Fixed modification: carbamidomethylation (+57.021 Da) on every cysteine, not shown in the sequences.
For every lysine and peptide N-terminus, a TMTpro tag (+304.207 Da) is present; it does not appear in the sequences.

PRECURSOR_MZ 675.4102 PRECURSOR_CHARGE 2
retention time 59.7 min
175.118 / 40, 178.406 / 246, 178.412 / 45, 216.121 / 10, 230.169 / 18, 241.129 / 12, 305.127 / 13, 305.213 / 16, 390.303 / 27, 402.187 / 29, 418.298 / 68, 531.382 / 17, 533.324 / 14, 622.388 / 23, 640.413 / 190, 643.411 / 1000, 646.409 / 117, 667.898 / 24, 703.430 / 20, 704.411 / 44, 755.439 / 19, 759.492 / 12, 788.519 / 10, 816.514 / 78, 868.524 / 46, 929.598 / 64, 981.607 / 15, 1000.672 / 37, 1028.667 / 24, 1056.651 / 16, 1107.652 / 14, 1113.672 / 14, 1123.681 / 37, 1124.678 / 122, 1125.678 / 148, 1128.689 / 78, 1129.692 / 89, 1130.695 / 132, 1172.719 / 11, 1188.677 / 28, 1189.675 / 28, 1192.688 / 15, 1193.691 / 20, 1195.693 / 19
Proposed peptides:
1. IIDGLLVM[+15.9949]R | 99%
Monoisotopic mass: 1348.8073 Da
Bond coverage: 8 of 8
Taxon: Homo sapiens
Order not fixed by the main ion series: none
Ion assignments: 175.118 (y1+) | 704.411 (y6+) | 418.298 (b1+) | 531.382 (b2+) | 646.409 (b3+) | 703.430 (b4+) | 816.514 (b5+) | 929.598 (b6+) | 1028.667 (b7+) | 305.127 (y2-NH3+) | 640.413 (y6-CH4SO+) | 755.439 (y7-CH4SO+) | 868.524 (y8-CH4SO+) | 390.303 (a1+) | 788.519 (a5+) | 1000.672 (a7+) | 643.411 (parent-CH4SO++) | 305.213 (tag ion)

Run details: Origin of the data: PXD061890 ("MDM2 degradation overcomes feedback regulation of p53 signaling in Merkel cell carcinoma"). Source organism: Homo sapiens. Proteolysis: trypsin. Instrument and fragmentation method: Orbitrap Fusion Lumos, HCD.